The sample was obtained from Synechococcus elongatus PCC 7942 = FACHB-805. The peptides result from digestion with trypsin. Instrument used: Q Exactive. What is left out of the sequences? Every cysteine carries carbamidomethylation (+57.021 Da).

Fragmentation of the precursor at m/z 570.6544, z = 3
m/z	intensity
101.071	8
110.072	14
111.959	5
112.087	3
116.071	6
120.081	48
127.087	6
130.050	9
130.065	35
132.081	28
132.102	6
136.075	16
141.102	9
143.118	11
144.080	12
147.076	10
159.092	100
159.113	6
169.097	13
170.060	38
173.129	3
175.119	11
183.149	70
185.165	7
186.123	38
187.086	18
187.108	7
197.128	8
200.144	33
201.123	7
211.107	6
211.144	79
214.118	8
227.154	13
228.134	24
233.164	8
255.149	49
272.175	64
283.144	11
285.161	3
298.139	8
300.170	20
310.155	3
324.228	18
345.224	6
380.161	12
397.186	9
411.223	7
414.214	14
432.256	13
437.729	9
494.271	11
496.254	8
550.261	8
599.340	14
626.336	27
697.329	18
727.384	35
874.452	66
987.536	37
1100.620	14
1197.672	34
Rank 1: WLNVPLIFTGHSLGR
Estimated confidence: very strong, 99%
Calculated mass: 1708.9413 Da | Mass error: +0.0 ppm | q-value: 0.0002
Labelled peaks:
159.092: Imm-W
211.144: int. PL
183.149: int. PL-28
874.452: y8
272.175: a2
120.081: Imm-F
186.123: int. NV-28
987.536: y9
727.384: y7
1197.672: y11
626.336: y6
228.134: int. LN
300.170: b2
324.228: int. PLI
1100.620: y10
599.340: y11(2+)
414.214: b3
110.072: Imm-H
432.256: y4
494.271: y9(2+)
175.119: y1
397.186: b3-17
437.729: y8(2+)
214.118: int. NV
496.254: b4-17
197.128: int. VP
201.123: int. SL
345.224: y3
173.129: int. SL-28
285.161: y5(2+)
112.087: Imm-R-17